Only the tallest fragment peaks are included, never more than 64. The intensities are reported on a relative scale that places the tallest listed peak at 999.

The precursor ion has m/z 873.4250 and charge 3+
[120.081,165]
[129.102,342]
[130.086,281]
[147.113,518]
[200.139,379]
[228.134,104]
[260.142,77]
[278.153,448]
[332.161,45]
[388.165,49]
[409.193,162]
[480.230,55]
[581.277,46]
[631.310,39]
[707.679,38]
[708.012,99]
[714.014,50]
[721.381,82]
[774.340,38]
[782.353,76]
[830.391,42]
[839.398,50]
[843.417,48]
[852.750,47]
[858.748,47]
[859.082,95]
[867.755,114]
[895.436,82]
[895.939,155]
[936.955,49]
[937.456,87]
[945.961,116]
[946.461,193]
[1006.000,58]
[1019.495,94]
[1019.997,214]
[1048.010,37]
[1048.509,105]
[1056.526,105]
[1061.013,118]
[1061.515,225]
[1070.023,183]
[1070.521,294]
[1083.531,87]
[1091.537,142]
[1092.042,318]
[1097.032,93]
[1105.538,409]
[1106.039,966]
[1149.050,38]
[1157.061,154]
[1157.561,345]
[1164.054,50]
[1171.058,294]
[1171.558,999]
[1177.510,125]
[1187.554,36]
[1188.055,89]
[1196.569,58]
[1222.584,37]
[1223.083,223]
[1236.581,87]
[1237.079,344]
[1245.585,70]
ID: [Carbamidomethyl]-GLC[Carbamidomethyl]TGC[Carbamidomethyl]SRLDRTEIITFTAMMK (50%); anything else (50%)
Fragment matches: 1106.039: b19++ 13C, 147.113: y1, 278.153: y2, 1105.538: b19++, 200.139: a2, 129.102: y1-H2O, 1070.521: b18++ 13C, 1171.058: b20++, 130.086: y1-NH3, 1061.515: b18-NH3++, 1019.997: b17++ 13C, 946.461: b16++ 13C, 1070.023: b18++, 120.081: F immonium, 409.193: y3, 895.939: b15++ 13C, 1177.510: b10, 1061.013: b18-H2O++, 945.961: b16++, 867.755: prec-NH3+++, 1056.526: y18-H2O++, 228.134: b2, 1019.495: b17++, 1097.032: b19-NH3++, 1188.055: y20-NH3++ 13C, 937.456: b16-NH3++, 1236.581: b21++, 721.381: y12++, 895.436: b15++, 260.142: y2-H2O, 782.353: b13++, 480.230: y4, 388.165: b3, 936.955: b16-H2O++, 581.277: y5, 1187.554: y20-NH3++

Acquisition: The peptides come from proteins digested with trypsin. Instrument: Orbitrap Exploris 480, HCD.